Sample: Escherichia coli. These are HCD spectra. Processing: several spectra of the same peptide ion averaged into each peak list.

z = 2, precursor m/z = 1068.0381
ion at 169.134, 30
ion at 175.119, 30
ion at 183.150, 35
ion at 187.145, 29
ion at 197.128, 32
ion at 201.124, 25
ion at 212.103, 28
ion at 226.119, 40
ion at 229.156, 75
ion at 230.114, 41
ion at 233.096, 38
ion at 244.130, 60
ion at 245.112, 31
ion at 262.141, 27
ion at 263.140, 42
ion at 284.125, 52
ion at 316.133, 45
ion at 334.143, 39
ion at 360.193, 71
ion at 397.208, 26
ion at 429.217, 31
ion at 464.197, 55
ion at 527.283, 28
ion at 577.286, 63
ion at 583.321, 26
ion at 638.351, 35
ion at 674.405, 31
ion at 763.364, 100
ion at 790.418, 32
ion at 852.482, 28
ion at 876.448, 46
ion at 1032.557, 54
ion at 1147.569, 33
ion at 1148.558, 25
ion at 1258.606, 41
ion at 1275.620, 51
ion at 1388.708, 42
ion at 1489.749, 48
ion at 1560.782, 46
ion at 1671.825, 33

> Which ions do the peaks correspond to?
m/z 262.141: y2 +DK
m/z 464.197: y4 +SD
m/z 577.286: y5 +L
m/z 763.364: y6 +W
m/z 876.448: y7 +I
m/z 1032.557: y9 +GV
m/z 1147.569: y10 +D
m/z 1275.620: y11 +Q
m/z 1388.708: y12 +I
m/z 1489.749: y13 +T
m/z 1560.782: y14 +A
m/z 233.096: b2 +TM
m/z 334.143: b3 +T
m/z 244.130: y2-18
m/z 245.112: y2-17
m/z 1258.606: y11-17
m/z 316.133: b3-18
m/z 429.217: b4-18
m/z 201.124: int LS
m/z 1148.558: y10 isotope

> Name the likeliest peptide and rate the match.
1. TMTLQATIQDGVIWLSDDK (confident)

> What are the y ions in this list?
y2, y4, y5, y6, y7, y9, y10, y11, y12, y13 and y14.

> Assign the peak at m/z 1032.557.
For m/z 1032.557, the assignment is y9: the last 9 residues (GVIWLSDDK), charge 1+.

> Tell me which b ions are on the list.
b2 and b3.

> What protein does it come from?
Uncharacterized protein YaeQ (yaeQ, P0AA97), residues 149 to 167.